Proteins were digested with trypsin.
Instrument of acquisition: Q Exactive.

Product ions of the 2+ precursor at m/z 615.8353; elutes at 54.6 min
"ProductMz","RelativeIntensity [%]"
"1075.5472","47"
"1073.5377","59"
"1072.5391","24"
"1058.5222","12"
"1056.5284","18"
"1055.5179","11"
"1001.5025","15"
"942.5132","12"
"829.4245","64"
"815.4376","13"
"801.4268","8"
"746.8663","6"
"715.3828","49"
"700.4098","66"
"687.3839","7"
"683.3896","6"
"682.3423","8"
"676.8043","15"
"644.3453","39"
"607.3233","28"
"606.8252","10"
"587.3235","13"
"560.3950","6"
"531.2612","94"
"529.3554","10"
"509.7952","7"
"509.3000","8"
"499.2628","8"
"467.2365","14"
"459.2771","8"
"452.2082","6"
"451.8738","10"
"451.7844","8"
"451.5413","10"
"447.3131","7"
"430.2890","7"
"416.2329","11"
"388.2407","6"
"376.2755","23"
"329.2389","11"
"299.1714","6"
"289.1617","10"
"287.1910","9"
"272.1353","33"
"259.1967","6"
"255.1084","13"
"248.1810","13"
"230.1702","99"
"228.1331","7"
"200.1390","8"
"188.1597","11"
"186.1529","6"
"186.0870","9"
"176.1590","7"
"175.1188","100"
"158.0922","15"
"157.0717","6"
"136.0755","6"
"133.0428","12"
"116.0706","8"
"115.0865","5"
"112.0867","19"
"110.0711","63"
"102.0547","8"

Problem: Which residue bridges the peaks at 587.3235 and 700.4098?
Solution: Gap: 113.0863 | Match: leucine or isoleucine (L/I) | Residue mass: 113.0841

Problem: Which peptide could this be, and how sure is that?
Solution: (+229.16)-GEDLANINR (confident)

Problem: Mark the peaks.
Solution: 175.1188 is y1, 230.1702 is whole tag, 531.2612 is b3, 700.4098 is y6, 829.4245 is b6, 715.3828 is b5, 644.3453 is b4, 272.1353 is y2-NH3, 607.3233 is precursor-NH3²⁺, 112.0867 is Imm-R-NH3, 158.0922 is y1-NH3, 815.4376 is y7, 587.3235 is y5, 942.5132 is b7, 416.2329 is b2, 289.1617 is y2, 606.8252 is precursor-H2O²⁺, 287.1910 is b1, 186.0870 is int AN, 801.4268 is a6, 499.2628 is y4-NH3, 102.0547 is Imm-E, 200.1390 is int NI-CO, 228.1331 is int NI, 687.3839 is a5, 259.1967 is a1, 388.2407 is a2, 683.3896 is y6-NH3, 299.1714 is int LAN

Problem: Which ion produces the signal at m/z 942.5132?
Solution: m/z: 942.5132 | Ion: b7 | Description: the first 7 residues (GEDLANI), charge 1+

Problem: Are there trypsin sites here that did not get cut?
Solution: It has none.

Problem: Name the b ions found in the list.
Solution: b1, b2, b3, b4, b5, b6 and b7.

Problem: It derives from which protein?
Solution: Alpha-2-antiplasmin (SERPINF2, P28800), residues 199 to 207.